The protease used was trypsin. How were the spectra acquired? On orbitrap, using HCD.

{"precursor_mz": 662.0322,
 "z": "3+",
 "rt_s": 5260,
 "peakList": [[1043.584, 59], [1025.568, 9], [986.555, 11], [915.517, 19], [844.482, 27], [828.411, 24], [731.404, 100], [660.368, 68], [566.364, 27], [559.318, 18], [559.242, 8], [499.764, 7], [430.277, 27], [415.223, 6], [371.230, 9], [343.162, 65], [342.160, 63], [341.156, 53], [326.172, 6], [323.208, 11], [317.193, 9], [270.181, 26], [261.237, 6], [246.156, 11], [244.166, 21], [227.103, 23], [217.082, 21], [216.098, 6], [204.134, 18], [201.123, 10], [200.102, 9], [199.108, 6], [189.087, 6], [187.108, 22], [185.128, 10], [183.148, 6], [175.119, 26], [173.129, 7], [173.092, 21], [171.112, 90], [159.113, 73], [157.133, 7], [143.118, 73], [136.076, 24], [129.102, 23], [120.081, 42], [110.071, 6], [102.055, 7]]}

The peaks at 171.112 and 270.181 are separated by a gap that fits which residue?
The gap equals 99.069 and corresponds to valine (V), which has a residue mass of 99.068.

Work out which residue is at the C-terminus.
R = arginine.

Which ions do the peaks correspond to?
102.055 = imm E; 143.118 = a2; 157.133 = AL-28 internal; 171.112 = b2; 173.092 = AT internal; 173.129 = VT-28 internal; 175.119 = y1; 185.128 = AL internal; 200.102 = GAA internal; 201.123 = VT internal; 216.098 = SQ internal; 246.156 = y2; 270.181 = b3; 317.193 = y3; 371.230 = b4; 430.277 = y4; 559.318 = y5; 660.368 = y6; 731.404 = y7; 844.482 = y8; 915.517 = y9; 986.555 = y10; 1025.568 = y11-18; 1043.584 = y11

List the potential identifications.
AVVTGASQNIGAALATELAAR
Estimated confidence: almost certain, 99%